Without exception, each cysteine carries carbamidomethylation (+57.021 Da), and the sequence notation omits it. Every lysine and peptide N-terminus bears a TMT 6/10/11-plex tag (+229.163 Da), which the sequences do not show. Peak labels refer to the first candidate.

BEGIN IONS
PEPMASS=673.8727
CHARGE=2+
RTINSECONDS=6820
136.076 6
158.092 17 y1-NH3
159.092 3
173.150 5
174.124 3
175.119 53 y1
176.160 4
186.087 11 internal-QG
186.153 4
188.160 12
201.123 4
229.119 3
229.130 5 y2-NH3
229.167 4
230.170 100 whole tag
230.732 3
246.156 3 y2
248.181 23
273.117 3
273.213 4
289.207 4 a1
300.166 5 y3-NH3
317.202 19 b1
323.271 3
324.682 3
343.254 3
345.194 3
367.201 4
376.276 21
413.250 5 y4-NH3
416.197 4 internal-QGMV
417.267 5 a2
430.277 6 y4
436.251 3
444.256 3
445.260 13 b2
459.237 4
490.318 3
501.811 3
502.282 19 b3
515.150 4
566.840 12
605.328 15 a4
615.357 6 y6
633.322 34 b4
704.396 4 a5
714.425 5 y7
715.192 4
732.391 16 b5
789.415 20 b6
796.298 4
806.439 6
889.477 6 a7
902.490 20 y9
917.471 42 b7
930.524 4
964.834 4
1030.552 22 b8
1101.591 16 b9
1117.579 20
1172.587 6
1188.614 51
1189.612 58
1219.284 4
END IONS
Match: SQGMVGQLAAR [confident]
Modifications: only the fixed ones
Elemental formula: C53[13C]4H100N17[15N]O17S
Calculated monoisotopic mass: 1345.7339 Da
Cleavages seen: 10 of 10
Protein match: RuvB-like 2 (RUVBL2, Q9Y230)
Species: Homo sapiens
Observed mass: 1345.731 Da
Cleavage: one end was not made by the enzyme

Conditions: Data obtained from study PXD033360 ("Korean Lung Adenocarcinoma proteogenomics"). This sample is of Homo sapiens origin. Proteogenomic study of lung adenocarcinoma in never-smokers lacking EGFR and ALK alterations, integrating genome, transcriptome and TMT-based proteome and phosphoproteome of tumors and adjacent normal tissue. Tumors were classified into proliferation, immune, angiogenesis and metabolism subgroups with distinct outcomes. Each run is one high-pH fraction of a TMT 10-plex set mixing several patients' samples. Recorded for this sample: material: lung tissue; clinical group: never-smoker lung adenocarcinoma without EGFR or ALK alteration; extract: tryptic peptides, high-pH reversed-phase fraction, global proteome; fraction: 18. Enzyme: trypsin. MS2 spectra: HCD, acquired on Q Exactive.